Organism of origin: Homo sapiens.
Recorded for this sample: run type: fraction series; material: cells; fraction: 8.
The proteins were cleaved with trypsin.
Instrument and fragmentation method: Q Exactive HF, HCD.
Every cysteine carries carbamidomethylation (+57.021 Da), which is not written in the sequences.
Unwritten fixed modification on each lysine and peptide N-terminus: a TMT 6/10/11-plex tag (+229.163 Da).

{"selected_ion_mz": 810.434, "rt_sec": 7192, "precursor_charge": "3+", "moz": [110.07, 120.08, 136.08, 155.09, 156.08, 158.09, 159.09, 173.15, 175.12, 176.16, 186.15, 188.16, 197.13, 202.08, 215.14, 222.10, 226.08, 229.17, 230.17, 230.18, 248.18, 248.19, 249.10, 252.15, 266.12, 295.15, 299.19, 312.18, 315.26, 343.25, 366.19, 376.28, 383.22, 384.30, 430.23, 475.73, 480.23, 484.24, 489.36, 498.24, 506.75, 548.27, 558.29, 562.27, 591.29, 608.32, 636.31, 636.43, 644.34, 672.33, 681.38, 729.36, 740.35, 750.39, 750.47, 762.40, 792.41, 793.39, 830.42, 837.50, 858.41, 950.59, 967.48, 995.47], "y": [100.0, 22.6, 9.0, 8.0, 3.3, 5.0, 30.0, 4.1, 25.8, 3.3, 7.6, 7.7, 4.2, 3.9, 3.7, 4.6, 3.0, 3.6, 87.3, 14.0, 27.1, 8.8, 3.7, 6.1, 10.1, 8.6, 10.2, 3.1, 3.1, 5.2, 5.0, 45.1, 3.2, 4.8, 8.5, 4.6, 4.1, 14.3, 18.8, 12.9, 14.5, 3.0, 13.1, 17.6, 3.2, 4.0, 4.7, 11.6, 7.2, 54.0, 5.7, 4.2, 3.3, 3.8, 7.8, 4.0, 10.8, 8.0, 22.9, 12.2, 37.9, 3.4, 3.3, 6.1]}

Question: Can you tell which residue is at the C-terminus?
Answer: K, lysine.

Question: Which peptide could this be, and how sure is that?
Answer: S(-18.01)MQNWHQLENLSNFIK
Est. probability: 90%
Not ruled out: none close

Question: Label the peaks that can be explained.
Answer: imm H = 110.07; imm F = 120.08; imm W = 159.09; int SN = 202.08; whole tag = 230.17; int HQ = 266.12; b1 = 299.19; y1 = 376.28; b2 = 430.23; y2 = 489.36; b6 2+ = 498.24; b3 = 558.29; b7 2+ = 562.27; y3 = 636.43; a4 = 644.34; b4 = 672.33; b10 2+ = 740.35; y4 = 750.47; a5 = 830.42; y5 = 837.50; b5 = 858.41; y6 = 950.59; a6 = 967.48; b6 = 995.47